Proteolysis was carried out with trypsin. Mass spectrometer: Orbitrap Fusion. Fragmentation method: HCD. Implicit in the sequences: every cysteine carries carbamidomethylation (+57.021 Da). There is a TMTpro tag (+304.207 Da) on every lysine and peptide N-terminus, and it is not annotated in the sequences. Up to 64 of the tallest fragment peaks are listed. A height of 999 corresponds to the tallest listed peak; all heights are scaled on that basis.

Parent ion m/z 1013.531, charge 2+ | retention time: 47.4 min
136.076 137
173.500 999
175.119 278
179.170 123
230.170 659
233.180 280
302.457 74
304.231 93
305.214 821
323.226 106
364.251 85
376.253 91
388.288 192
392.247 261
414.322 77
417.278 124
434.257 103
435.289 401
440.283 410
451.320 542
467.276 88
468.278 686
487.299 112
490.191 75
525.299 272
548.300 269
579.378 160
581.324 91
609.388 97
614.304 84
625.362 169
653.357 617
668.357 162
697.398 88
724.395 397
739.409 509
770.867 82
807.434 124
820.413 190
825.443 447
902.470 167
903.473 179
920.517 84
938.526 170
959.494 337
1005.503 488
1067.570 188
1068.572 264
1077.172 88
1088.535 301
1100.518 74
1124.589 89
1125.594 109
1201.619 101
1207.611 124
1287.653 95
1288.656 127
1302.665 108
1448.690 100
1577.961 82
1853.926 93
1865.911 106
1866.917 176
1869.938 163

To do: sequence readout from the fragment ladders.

The precursor at m/z 1013.531 with charge 2+ has a neutral mass of 2025.047 Da.

The y-ion series, read from the C-terminus, with a start of 19.018 (water plus a proton):
y1 451.320: +432.302 = K(+304.21)
y2 579.378: +128.058 = Q
y3 739.409: +160.031 = C(+57.02)
y4 902.470: +163.061 = Y
y5 959.494: +57.024 = G
y6 1088.535: +129.041 = E
y7 1201.619: +113.084 = L/I
y8 1302.665: +101.046 = T
Intact peptide (MH+) less the final y ion: 723.39 = an open gap

The b series goes from the N-terminus, and its starting value is a proton (1.007):
b1 468.278: +467.271 = Y with the terminal +304.21
b2 525.299: +57.021 = G
b3 653.357: +128.058 = Q
b4 724.395: +71.038 = A
b5 825.443: +101.048 = T
b6 938.526: +113.083 = L/I
b7 1067.570: +129.044 = E
b8 1124.589: +57.019 = G
b9 1287.653: +163.064 = Y
From the last b ion to the whole peptide (MH+, less water): 720.39 = an open gap

Record: peptide YGQATIEGYCQK, matched; mass 2025.049 Da, calculated. Caveat: nothing in these steps tells L from I.

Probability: 0.99
What each peak is: 136.076 -> imm Y, 305.214 -> cleaved tag, 440.283 -> a(1), 451.320 -> y(1), 468.278 -> b(1), 525.299 -> b(2), 579.378 -> y(2), 625.362 -> a(3), 653.357 -> b(3), 724.395 -> b(4), 739.409 -> y(3), 807.434 -> b(5)-H2O, 825.443 -> b(5), 902.470 -> y(4), 903.473 -> y(4) M+1, 920.517 -> b(6)-H2O, 938.526 -> b(6), 959.494 -> y(5), 1067.570 -> b(7), 1088.535 -> y(6), 1124.589 -> b(8), 1125.594 -> b(8) M+1, 1201.619 -> y(7), 1287.653 -> b(9), 1288.656 -> b(9) M+1, 1302.665 -> y(8)